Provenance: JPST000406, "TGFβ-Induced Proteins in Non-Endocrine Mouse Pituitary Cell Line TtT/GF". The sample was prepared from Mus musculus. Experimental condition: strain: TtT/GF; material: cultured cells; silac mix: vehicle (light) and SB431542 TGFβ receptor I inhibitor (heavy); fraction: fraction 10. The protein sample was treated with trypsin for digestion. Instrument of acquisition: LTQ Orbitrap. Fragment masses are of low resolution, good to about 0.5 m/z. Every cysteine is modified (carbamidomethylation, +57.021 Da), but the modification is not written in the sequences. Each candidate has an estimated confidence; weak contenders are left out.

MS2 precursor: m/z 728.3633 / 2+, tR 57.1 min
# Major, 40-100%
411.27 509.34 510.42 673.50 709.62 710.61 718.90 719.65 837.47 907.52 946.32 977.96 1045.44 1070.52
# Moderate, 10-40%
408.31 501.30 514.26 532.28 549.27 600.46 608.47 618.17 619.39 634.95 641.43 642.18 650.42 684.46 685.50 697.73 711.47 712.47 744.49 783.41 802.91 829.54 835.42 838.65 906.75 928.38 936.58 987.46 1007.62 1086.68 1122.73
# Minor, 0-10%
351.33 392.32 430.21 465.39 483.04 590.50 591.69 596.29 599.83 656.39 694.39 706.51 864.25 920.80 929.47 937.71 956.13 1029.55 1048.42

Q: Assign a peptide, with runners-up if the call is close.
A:
* GVTQYYAYVTER(+6) [99%]

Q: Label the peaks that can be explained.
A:
411.27  y3
673.50  y5
744.49  y6
907.52  y7
1070.52  y8
599.83  y9++
650.42  y10++
549.27  b5
783.41  b7
946.32  b8
1045.44  b9
656.39  y5-NH3
532.28  b5-NH3
694.39  b6-H2O
928.38  b8-H2O
719.65  prec-H2O++

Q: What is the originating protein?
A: Probable ATP-dependent RNA helicase DDX6 (Ddx6, P54823), residues 308 to 319.

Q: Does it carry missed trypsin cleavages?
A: None.

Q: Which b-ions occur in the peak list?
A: b5, b7, b8 and b9.

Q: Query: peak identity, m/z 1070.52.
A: You are looking at y8 at m/z 1070.52, which corresponds to the last 8 residues (YYAYVTER), charge 1+.